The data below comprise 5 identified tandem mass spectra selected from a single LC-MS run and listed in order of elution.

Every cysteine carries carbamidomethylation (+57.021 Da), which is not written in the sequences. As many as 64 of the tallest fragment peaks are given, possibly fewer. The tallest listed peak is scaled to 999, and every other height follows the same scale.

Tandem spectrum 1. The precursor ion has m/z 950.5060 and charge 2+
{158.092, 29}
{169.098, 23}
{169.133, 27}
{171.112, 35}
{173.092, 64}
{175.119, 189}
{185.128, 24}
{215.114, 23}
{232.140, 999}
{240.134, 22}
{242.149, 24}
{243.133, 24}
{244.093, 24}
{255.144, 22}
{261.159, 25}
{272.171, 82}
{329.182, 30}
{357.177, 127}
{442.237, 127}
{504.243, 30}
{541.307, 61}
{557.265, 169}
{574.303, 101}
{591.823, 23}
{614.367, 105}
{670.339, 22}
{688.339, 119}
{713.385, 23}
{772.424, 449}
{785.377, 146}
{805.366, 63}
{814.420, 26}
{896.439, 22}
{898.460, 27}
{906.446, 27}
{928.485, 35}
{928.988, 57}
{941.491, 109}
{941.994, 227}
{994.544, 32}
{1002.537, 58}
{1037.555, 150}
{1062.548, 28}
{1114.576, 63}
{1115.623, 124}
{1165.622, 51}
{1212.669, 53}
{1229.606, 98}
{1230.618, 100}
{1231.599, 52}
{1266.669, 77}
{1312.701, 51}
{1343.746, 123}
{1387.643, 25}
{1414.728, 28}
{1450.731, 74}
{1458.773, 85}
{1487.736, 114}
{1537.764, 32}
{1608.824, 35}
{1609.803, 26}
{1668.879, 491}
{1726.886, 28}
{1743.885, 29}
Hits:
  RAVDDLDLGPLVGTAMTR - good
Theoretical neutral mass: 1898.9884 Da
Intensity explained: 30%
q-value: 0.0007
Peak labels:
{158.092, 29} y1-NH3
{169.098, 23} unknown
{169.133, 27} unknown
{171.112, 35} unknown
{173.092, 64} unknown
{175.119, 189} y1
{185.128, 24} unknown
{215.114, 23} unknown
{232.140, 999} unknown
{240.134, 22} unknown
{242.149, 24} unknown
{243.133, 24} unknown
{244.093, 24} unknown
{255.144, 22} unknown
{261.159, 25} unknown
{272.171, 82} unknown
{329.182, 30} int VGTA
{357.177, 127} unknown
{442.237, 127} b4
{504.243, 30} unknown
{541.307, 61} unknown
{557.265, 169} b5
{574.303, 101} b11-H2O 2+
{591.823, 23} unknown
{614.367, 105} unknown
{670.339, 22} b6
{688.339, 119} unknown
{713.385, 23} unknown
{772.424, 449} unknown
{785.377, 146} b7
{805.366, 63} unknown
{814.420, 26} unknown
{896.439, 22} unknown
{898.460, 27} b8
{906.446, 27} unknown
{928.485, 35} y9-NH3
{928.988, 57} unknown
{941.491, 109} p-H2O 2+
{941.994, 227} p-NH3 2+
{994.544, 32} unknown
{1002.537, 58} y10
{1037.555, 150} unknown
{1062.548, 28} unknown
{1114.576, 63} unknown
{1115.623, 124} y11
{1165.622, 51} b11
{1212.669, 53} unknown
{1229.606, 98} unknown
{1230.618, 100} unknown
{1231.599, 52} unknown
{1266.669, 77} unknown
{1312.701, 51} unknown
{1343.746, 123} y13
{1387.643, 25} unknown
{1414.728, 28} unknown
{1450.731, 74} unknown
{1458.773, 85} y14
{1487.736, 114} unknown
{1537.764, 32} unknown
{1608.824, 35} unknown
{1609.803, 26} unknown
{1668.879, 491} unknown
{1726.886, 28} y17-NH3
{1743.885, 29} y17
Likely co-fragmented peptide: LGADLFTQPIRPMIDGR, charge 2, m/z 950.51; its peaks: 171.112 is b2, 232.140 is y2, 242.149 is b3, 357.177 is b4, 688.339 is y6, 1212.669 is b11, 1668.879 is b15

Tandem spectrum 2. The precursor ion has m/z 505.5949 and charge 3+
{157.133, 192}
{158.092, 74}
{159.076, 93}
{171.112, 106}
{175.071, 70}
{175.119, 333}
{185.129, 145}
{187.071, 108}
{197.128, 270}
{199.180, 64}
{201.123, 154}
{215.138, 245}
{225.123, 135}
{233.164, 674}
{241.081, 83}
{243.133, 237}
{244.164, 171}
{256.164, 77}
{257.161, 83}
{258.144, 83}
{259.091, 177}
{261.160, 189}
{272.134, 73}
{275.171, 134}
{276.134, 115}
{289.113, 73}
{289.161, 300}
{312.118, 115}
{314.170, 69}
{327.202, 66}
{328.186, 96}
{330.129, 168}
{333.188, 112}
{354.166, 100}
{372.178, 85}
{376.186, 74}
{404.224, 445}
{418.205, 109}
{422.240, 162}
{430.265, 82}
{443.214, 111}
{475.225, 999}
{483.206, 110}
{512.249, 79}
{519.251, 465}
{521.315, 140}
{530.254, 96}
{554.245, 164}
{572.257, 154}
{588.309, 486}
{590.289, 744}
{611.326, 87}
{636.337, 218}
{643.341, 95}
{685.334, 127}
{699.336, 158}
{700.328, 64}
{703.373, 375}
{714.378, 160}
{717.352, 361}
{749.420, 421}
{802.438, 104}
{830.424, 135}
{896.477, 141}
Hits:
  ELEEAILELGENR - firm
Theoretical neutral mass: 1513.7624 Da
Intensity explained: 40%
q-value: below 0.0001
Peak labels:
{157.133, 192} unknown
{158.092, 74} y1-NH3
{159.076, 93} unknown
{171.112, 106} unknown
{175.071, 70} unknown
{175.119, 333} y1
{185.129, 145} unknown
{187.071, 108} unknown
{197.128, 270} unknown
{199.180, 64} unknown
{201.123, 154} unknown
{215.138, 245} a2
{225.123, 135} b2-H2O
{233.164, 674} unknown
{241.081, 83} unknown
{243.133, 237} b2
{244.164, 171} unknown
{256.164, 77} unknown
{257.161, 83} unknown
{258.144, 83} unknown
{259.091, 177} unknown
{261.160, 189} unknown
{272.134, 73} y2-NH3
{275.171, 134} unknown
{276.134, 115} unknown
{289.113, 73} unknown
{289.161, 300} y2
{312.118, 115} int EEA-H2O
{314.170, 69} int EAI
{327.202, 66} unknown
{328.186, 96} unknown
{330.129, 168} int EEA
{333.188, 112} unknown
{354.166, 100} b3-H2O
{372.178, 85} b3
{376.186, 74} unknown
{404.224, 445} unknown
{418.205, 109} y3
{422.240, 162} unknown
{430.265, 82} unknown
{443.214, 111} int LEEA
{475.225, 999} y4
{483.206, 110} b4-H2O
{512.249, 79} unknown
{519.251, 465} unknown
{521.315, 140} unknown
{530.254, 96} unknown
{554.245, 164} b5-H2O
{572.257, 154} b5
{588.309, 486} y5
{590.289, 744} unknown
{611.326, 87} unknown
{636.337, 218} unknown
{643.341, 95} unknown
{685.334, 127} b6
{699.336, 158} y6-H2O
{700.328, 64} y6-NH3
{703.373, 375} unknown
{714.378, 160} unknown
{717.352, 361} y6
{749.420, 421} unknown
{802.438, 104} unknown
{830.424, 135} y7
{896.477, 141} unknown
Likely co-fragmented peptide: SSNVAALAVLADATGR, charge 3, m/z 505.95; its peaks: 175.071 is b2, 289.113 is b3, 333.188 is y3, 404.224 is y4, 519.251 is y5, 530.254 is b6, 590.289 is y6, 643.341 is b7, 703.373 is y7, 714.378 is b8, 802.438 is y8

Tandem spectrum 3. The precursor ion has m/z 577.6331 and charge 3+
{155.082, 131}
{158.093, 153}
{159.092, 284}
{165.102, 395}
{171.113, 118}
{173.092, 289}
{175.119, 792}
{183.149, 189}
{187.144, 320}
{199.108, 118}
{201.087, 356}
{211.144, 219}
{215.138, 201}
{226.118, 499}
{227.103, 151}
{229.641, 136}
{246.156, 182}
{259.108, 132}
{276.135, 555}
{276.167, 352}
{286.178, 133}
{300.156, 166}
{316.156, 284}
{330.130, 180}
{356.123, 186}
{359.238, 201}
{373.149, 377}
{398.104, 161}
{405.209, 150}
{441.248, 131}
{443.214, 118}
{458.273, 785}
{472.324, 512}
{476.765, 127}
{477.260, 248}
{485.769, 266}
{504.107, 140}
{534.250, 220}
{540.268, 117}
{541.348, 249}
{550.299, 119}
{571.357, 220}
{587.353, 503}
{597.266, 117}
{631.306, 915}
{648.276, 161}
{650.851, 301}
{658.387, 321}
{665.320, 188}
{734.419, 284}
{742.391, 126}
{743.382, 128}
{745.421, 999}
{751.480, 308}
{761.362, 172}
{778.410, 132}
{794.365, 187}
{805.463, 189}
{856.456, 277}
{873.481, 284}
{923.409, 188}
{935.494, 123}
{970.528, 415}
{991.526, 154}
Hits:
  FQWADLPQSADLLAR - firm
Theoretical neutral mass: 1729.8788 Da
Intensity explained: 42%
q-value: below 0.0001
Peak labels:
{155.082, 131} unknown
{158.093, 153} y1-NH3
{159.092, 284} imm(W)
{165.102, 395} unknown
{171.113, 118} unknown
{173.092, 289} unknown
{175.119, 792} y1
{183.149, 189} unknown
{187.144, 320} unknown
{199.108, 118} unknown
{201.087, 356} unknown
{211.144, 219} unknown
{215.138, 201} unknown
{226.118, 499} unknown
{227.103, 151} unknown
{229.641, 136} unknown
{246.156, 182} y2
{259.108, 132} b2-NH3
{276.135, 555} b2
{276.167, 352} unknown
{286.178, 133} unknown
{300.156, 166} int ADL
{316.156, 284} unknown
{330.130, 180} unknown
{356.123, 186} unknown
{359.238, 201} y3
{373.149, 377} int WAD
{398.104, 161} unknown
{405.209, 150} unknown
{441.248, 131} unknown
{443.214, 118} unknown
{458.273, 785} unknown
{472.324, 512} y4
{476.765, 127} y9-H2O 2+
{477.260, 248} y9-NH3 2+
{485.769, 266} y9 2+
{504.107, 140} unknown
{534.250, 220} unknown
{540.268, 117} unknown
{541.348, 249} unknown
{550.299, 119} unknown
{571.357, 220} unknown
{587.353, 503} y5
{597.266, 117} unknown
{631.306, 915} unknown
{648.276, 161} b5
{650.851, 301} unknown
{658.387, 321} y6
{665.320, 188} unknown
{734.419, 284} unknown
{742.391, 126} unknown
{743.382, 128} unknown
{745.421, 999} y7
{751.480, 308} unknown
{761.362, 172} b6
{778.410, 132} unknown
{794.365, 187} unknown
{805.463, 189} unknown
{856.456, 277} y8-NH3
{873.481, 284} y8
{923.409, 188} unknown
{935.494, 123} unknown
{970.528, 415} y9
{991.526, 154} unknown

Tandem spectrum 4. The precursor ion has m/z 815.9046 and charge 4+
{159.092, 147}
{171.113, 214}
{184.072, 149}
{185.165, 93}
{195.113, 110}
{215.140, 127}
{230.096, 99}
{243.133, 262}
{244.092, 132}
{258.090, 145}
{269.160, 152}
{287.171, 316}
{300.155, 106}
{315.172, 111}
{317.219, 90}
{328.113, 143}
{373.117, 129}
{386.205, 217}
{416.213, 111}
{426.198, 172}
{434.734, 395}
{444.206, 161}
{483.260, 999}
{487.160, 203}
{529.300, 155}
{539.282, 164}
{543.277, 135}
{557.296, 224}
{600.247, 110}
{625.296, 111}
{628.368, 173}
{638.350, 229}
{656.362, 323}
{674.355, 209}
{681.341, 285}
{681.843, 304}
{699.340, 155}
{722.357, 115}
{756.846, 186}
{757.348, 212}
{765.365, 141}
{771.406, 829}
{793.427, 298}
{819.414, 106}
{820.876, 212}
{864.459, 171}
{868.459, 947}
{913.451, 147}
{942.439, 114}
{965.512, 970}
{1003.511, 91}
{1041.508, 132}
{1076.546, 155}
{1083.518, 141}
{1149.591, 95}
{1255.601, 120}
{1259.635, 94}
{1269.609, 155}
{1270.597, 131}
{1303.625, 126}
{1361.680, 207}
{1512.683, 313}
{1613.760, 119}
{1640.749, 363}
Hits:
  GSGIELVPCDNLVDRIWQDQPPPPMEAVK - good
Theoretical neutral mass: 3259.6006 Da
Intensity explained: 63%
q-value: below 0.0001
Peak labels:
{159.092, 147} imm(W)
{171.113, 214} int GI
{184.072, 149} b3-H2O
{185.165, 93} unknown
{195.113, 110} int PP
{215.140, 127} int IE-CO
{230.096, 99} int PC-CO
{243.133, 262} int IE
{244.092, 132} int QD
{258.090, 145} int PC
{269.160, 152} unknown
{287.171, 316} unknown
{300.155, 106} int GIE
{315.172, 111} unknown
{317.219, 90} y3
{328.113, 143} unknown
{373.117, 129} int PCD
{386.205, 217} y7 2+
{416.213, 111} a5
{426.198, 172} b5-H2O
{434.734, 395} y8 2+
{444.206, 161} b5
{483.260, 999} y9 2+
{487.160, 203} int PCDN
{529.300, 155} a6
{539.282, 164} b6-H2O
{543.277, 135} unknown
{557.296, 224} b6
{600.247, 110} int PCDNL
{625.296, 111} unknown
{628.368, 173} a7
{638.350, 229} b7-H2O
{656.362, 323} b7
{674.355, 209} y6
{681.341, 285} unknown
{681.843, 304} unknown
{699.340, 155} unknown
{722.357, 115} unknown
{756.846, 186} unknown
{757.348, 212} unknown
{765.365, 141} unknown
{771.406, 829} y7
{793.427, 298} unknown
{819.414, 106} unknown
{820.876, 212} unknown
{864.459, 171} unknown
{868.459, 947} y8
{913.451, 147} b9
{942.439, 114} unknown
{965.512, 970} y9
{1003.511, 91} y17 2+
{1041.508, 132} unknown
{1076.546, 155} y10-NH3
{1083.518, 141} unknown
{1149.591, 95} unknown
{1255.601, 120} b12
{1259.635, 94} unknown
{1269.609, 155} unknown
{1270.597, 131} unknown
{1303.625, 126} unknown
{1361.680, 207} unknown
{1512.683, 313} unknown
{1613.760, 119} unknown
{1640.749, 363} unknown

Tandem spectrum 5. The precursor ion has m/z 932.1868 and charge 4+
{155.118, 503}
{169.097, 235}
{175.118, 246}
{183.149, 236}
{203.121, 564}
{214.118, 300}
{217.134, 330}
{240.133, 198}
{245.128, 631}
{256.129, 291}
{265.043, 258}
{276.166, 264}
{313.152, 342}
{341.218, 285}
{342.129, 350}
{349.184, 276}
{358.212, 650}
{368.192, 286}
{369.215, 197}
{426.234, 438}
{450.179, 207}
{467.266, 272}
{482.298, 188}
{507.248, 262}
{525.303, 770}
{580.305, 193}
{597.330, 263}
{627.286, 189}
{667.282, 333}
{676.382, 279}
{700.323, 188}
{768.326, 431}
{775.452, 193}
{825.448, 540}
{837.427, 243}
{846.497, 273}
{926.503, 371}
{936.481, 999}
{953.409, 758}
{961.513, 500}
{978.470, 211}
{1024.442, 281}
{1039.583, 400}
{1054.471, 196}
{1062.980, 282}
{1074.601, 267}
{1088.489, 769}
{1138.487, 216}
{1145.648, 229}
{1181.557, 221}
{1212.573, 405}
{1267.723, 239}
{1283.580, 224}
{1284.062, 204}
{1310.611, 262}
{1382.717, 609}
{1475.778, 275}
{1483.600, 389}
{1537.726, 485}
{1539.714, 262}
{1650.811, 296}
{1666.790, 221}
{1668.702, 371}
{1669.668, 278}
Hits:
  SPQLVFDDADLDTALPFLVNAGCQNAGQTCSASSR - good
Theoretical neutral mass: 3724.7097 Da
Intensity explained: 36%
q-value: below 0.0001
Peak labels:
{155.118, 503} unknown
{169.097, 235} unknown
{175.118, 246} y1
{183.149, 236} unknown
{203.121, 564} unknown
{214.118, 300} unknown
{217.134, 330} unknown
{240.133, 198} unknown
{245.128, 631} y2-NH3
{256.129, 291} unknown
{265.043, 258} unknown
{276.166, 264} unknown
{313.152, 342} b3
{341.218, 285} int QLV
{342.129, 350} unknown
{349.184, 276} y3
{358.212, 650} int LPF
{368.192, 286} unknown
{369.215, 197} unknown
{426.234, 438} b4
{450.179, 207} unknown
{467.266, 272} unknown
{482.298, 188} unknown
{507.248, 262} y5
{525.303, 770} b5
{580.305, 193} unknown
{597.330, 263} unknown
{627.286, 189} unknown
{667.282, 333} y6
{676.382, 279} unknown
{700.323, 188} unknown
{768.326, 431} y7
{775.452, 193} unknown
{825.448, 540} unknown
{837.427, 243} unknown
{846.497, 273} unknown
{926.503, 371} unknown
{936.481, 999} unknown
{953.409, 758} y9
{961.513, 500} unknown
{978.470, 211} unknown
{1024.442, 281} y10
{1039.583, 400} unknown
{1054.471, 196} y20-NH3 2+
{1062.980, 282} y20 2+
{1074.601, 267} unknown
{1088.489, 769} b10
{1138.487, 216} y11
{1145.648, 229} unknown
{1181.557, 221} unknown
{1212.573, 405} unknown
{1267.723, 239} unknown
{1283.580, 224} unknown
{1284.062, 204} unknown
{1310.611, 262} y25-H2O 2+
{1382.717, 609} unknown
{1475.778, 275} unknown
{1483.600, 389} y14
{1537.726, 485} unknown
{1539.714, 262} unknown
{1650.811, 296} unknown
{1666.790, 221} unknown
{1668.702, 371} unknown
{1669.668, 278} unknown

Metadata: Species in the dataset: Alteromonas macleodii and Ruegeria pomeroyi DSS-3. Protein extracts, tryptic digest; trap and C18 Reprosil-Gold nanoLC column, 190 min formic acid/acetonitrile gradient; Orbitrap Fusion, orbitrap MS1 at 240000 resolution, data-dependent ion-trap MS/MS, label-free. Recorded for this sample: strain: DSS-3; material: cells; medium: acetate. Proteins were proteolysed with trypsin. The experiment used Orbitrap Fusion as its mass spectrometer.